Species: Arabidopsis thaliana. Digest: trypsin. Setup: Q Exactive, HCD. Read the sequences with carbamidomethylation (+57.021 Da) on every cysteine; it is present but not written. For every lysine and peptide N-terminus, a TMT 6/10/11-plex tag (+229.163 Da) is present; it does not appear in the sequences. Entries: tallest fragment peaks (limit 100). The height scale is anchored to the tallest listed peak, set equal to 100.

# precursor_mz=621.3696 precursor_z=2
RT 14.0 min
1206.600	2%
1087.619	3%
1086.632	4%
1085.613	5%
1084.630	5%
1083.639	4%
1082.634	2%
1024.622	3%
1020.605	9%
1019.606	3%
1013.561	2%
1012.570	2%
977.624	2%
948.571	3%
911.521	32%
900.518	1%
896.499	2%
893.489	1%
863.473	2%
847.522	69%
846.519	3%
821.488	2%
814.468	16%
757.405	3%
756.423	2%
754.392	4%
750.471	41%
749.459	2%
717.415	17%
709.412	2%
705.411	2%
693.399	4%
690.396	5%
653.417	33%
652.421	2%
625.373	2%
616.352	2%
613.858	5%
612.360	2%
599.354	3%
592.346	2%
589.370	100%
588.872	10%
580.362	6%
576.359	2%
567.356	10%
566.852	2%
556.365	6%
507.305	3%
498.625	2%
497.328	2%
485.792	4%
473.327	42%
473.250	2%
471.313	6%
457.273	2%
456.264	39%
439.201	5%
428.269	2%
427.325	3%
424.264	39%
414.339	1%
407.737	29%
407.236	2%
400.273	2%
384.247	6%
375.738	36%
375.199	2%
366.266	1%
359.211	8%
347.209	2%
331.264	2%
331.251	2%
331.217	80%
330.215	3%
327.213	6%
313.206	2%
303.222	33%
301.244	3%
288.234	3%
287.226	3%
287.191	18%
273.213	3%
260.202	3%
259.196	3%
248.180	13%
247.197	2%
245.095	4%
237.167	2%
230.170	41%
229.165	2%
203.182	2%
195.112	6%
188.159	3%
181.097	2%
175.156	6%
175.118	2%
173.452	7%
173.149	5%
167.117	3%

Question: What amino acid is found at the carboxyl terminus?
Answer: Lysine (K)

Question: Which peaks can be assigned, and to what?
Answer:
230.170	cleaved tag
303.222	a1
327.213	y4-CH4SO(2+)
331.217	b1
359.211	y4(2+)
375.738	y5-CH4SO(2+)
400.273	a2
407.737	y5(2+)
424.264	y6-CH4SO(2+)
428.269	b2
439.201	int PPPM[+15.9949]
456.264	y6(2+)
473.327	y2
497.328	a3
556.365	y3-CH4SO
589.370	p-CH4SO(2+)
612.360	p-H2O(2+)
653.417	y4-CH4SO
705.411	b5-CH4SO
717.415	y4
750.471	y5-CH4SO
814.468	y5
847.522	y6-CH4SO
911.521	y6

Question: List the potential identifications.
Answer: TPPPM[+15.9949]PK
Confidence: 0.85

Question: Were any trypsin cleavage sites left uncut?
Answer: Missed sites: 0.

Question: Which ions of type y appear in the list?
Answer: y2, y4, y5 and y6.